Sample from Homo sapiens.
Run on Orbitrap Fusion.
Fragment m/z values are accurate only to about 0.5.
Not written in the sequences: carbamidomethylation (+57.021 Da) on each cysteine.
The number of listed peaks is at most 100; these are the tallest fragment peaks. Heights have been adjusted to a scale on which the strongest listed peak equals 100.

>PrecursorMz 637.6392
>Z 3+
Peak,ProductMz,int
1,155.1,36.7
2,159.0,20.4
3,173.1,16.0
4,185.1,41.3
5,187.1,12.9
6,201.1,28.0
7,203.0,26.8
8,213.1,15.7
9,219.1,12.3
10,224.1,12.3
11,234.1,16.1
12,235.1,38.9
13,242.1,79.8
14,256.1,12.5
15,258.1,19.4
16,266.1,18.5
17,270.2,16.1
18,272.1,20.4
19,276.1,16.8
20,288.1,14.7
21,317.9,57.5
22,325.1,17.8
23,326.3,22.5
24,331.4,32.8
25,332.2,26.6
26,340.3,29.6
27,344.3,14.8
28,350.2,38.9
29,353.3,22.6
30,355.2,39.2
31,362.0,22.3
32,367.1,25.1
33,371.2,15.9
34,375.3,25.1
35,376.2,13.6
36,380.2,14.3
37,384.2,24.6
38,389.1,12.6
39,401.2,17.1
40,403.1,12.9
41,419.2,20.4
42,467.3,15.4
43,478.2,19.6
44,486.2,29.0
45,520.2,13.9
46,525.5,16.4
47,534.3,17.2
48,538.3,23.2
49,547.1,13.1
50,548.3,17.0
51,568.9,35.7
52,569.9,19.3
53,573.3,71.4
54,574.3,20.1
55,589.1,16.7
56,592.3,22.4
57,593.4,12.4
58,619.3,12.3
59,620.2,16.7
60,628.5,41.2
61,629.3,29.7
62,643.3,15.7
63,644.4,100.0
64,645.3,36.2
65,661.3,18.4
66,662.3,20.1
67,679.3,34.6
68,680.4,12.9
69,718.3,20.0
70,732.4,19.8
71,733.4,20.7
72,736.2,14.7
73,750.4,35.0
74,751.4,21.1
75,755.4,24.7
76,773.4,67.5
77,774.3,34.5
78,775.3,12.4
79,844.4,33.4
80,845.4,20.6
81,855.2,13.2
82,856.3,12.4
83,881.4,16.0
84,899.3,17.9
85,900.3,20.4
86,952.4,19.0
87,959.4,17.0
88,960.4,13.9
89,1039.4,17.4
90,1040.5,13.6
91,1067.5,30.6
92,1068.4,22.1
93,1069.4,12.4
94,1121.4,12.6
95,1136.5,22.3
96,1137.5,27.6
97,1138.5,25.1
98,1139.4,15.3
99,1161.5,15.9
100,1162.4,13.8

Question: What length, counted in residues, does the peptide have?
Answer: Peptide length = 18 residues.

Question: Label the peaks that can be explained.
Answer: y1 at 155.1, a2 at 185.1, b2 at 213.1, y2-H2O at 224.1, y2 at 242.1, b3-H2O at 332.2, b6++ at 340.3, b3 at 350.2, y3 at 355.2, b8++ at 419.2, b4 at 478.2, y4 at 486.2, b10++ at 534.3, y5 at 573.3, b5 at 592.3, y6 at 644.4, y6 13C at 645.3, b6-NH3 at 662.3, b6 at 679.3, b6 13C at 680.4, b7-H2O at 732.4, b7 at 750.4, b7 13C at 751.4, y7-H2O at 755.4, y7 at 773.4, y7 13C at 774.3, y8 at 844.4, y8 13C at 845.4, y17++ at 899.3, b9 at 952.4, y9 at 959.4, b10 at 1067.5, b10 13C at 1068.4, y11 at 1161.5, y11 13C at 1162.4

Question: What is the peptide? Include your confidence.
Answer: LVHQNSASDDAEASMISK(+8), 99%

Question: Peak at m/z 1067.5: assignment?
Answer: Assignment for m/z 1067.5: b10, i.e. the first 10 residues (LVHQNSASDD), charge 1+.

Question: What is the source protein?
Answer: Cullin-1 (CUL1, Q13616), residues 474 to 491.

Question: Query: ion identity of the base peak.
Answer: Ion: y6. m/z: 644.4. Corresponds to the last 6 residues (ASMISK), charge 1+.

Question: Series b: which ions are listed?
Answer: b2, b3, b4, b5, b6, b7, b8, b9 and b10.